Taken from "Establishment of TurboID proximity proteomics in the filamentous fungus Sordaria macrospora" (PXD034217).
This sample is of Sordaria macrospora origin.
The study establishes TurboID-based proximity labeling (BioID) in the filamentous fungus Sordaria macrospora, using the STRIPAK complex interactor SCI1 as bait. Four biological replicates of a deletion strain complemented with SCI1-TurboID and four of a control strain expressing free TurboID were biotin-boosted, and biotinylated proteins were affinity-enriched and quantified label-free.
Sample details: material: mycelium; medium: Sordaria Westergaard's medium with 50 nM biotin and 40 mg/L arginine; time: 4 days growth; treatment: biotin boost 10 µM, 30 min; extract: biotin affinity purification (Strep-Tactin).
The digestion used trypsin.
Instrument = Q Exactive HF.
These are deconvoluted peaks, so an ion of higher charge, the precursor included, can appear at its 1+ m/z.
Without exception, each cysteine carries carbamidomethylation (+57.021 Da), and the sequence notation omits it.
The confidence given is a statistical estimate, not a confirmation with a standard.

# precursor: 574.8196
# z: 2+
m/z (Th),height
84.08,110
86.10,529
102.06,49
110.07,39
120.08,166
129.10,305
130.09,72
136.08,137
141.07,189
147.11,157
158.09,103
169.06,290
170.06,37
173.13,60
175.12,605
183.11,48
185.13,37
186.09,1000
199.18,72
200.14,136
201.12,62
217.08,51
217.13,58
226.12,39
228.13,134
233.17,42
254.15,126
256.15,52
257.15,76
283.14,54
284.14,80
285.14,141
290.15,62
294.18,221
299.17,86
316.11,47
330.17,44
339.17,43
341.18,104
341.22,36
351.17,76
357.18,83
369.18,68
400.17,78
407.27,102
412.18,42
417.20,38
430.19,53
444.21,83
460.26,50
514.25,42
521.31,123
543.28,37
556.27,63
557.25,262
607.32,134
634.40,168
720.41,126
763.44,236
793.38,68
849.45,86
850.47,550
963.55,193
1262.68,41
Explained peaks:
| m/z | ion |
|---|---|
| 84.08 | imm(K-NH3) |
| 86.10 | imm(L/I) |
| 102.06 | imm(E) |
| 120.08 | imm(F) |
| 129.10 | y_1-H2O |
| 130.09 | y_1-NH3 |
| 147.11 | y_1 |
| 158.09 | a_2 |
| 169.06 | b_2-NH3 |
| 173.13 | int(LS-CO) |
| 183.11 | int(LS-H2O) |
| 186.09 | b_2 |
| 200.14 | int(NL-CO) |
| 201.12 | int(LS) |
| 217.08 | int(SE) |
| 228.13 | int(NL) |
| 294.18 | y_2 |
| 299.17 | b_3 |
| 330.17 | int(LSE) |
| 339.17 | int(ELN-H2O) |
| 341.22 | int(LNL) |
| 357.18 | int(ELN) |
| 369.18 | b_4-NH3 |
| 407.27 | y_3 |
| 444.21 | int(NLSE) |
| 521.31 | y_4 |
| 634.40 | y_5 |
| 763.44 | y_6 |
| 850.47 | y_7 |
| 963.55 | y_8 |
Possible sequences:
#1 ANLSELNLFK (high)
PTMs: none
Formula: C52H85N13O16
Error: +0.8 ppm
Backbone bonds with an ion: 8 of 9
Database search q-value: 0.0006
Taxon: Sordaria macrospora
Neutral mass: 1147.625 Da
Residues whose order the peaks leave open: A1-N2